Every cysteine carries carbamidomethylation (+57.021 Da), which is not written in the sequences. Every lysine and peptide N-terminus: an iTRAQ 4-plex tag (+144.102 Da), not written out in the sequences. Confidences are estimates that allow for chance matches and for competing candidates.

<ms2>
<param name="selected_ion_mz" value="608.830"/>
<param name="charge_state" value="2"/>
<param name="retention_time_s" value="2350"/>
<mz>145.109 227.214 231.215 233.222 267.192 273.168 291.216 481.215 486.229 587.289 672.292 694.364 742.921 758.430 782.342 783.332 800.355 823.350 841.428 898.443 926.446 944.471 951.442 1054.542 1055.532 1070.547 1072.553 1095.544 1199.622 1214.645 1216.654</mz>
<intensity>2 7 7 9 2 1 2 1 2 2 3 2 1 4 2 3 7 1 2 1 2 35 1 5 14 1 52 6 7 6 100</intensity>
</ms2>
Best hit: QGEQIFGK plus a sodium ion in place of a proton (+21.982 Da), site not determined
Conf.: long shot
Explained peaks: 145.109 -> tag ion | 273.168 -> b1 | 291.216 -> y1 | 481.215 -> b3 | 926.446 -> b7 | 1216.654 -> precursor

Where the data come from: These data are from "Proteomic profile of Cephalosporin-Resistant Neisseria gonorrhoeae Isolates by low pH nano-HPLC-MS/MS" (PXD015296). Organism of origin: Neisseria gonorrhoeae. The protease used was trypsin. MS instrument: Q Exactive.